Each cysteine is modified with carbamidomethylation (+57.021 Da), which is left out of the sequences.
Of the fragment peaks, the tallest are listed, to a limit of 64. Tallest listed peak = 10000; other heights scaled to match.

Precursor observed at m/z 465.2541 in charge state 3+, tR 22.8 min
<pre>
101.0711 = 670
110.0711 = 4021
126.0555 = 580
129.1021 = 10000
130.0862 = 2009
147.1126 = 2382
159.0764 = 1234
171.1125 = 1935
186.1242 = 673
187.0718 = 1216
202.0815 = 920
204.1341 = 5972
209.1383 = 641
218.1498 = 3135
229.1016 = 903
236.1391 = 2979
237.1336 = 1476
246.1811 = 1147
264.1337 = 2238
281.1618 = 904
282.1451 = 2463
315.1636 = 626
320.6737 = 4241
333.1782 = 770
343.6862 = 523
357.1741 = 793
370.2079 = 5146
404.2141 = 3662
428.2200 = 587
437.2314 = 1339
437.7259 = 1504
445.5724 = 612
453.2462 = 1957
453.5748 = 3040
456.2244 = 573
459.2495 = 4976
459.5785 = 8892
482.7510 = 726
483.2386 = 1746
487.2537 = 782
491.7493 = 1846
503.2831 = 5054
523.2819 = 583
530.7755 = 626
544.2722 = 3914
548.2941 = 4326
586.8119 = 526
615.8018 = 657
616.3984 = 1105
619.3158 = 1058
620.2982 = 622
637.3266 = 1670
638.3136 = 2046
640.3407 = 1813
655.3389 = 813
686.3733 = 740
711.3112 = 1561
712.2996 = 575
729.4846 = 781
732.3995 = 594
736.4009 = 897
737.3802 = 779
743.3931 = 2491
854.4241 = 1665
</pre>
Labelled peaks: y1 = 147.1126, y2 = 204.1341, y3 = 333.1782, y4 = 404.2141, y5 = 503.2831, y6 = 640.3407, y6^2 = 320.6737, y7^2 = 370.2079, y9^2 = 491.7493, y10^2 = 548.2941, b5 = 655.3389, y1-H2O = 129.1021, y1-NH3 = 130.0862, y2-H2O = 186.1242, y3-H2O = 315.1636, y9-H2O^2 = 482.7510, y9-NH3^2 = 483.2386, b2-H2O = 281.1618, b2-NH3 = 282.1451, b4-NH3 = 523.2819, b5-H2O = 637.3266, b5-NH3 = 638.3136, b6-H2O = 736.4009, b6-NH3 = 737.3802, b7-H2O^2 = 437.2314, b7-NH3^2 = 437.7259, b8-NH3^2 = 487.2537, b10-H2O^2 = 586.8119, b11-NH3^2 = 615.8018, precursor-H2O^3 = 459.2495, precursor-NH3^3 = 459.5785, int(EG-CO) = 159.0764, int(VA) = 171.1125, int(EG) = 187.0718, int(VH-CO) = 209.1383, int(VH) = 237.1336, int(LQD) = 357.1741, immonium Q = 101.0711, immonium H = 110.0711
First choice: (+42.01)-QKLQDVHVAEGK
P(correct): 0.99
Alternative assignments: none
PTMs: acetylation on the N-terminus | Calculated mass: 1392.7361 Da | Matched intensity: 72% | Source protein: Myosin light chain kinase, smooth muscle (MYLK, Q15746) | Protein positions: 1102-1113 | Species: Homo sapiens | Precursor neutral mass: 1392.740 Da

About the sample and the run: This one is from Homo sapiens. Digestion protease: trypsin. Precursor fragmentation: HCD.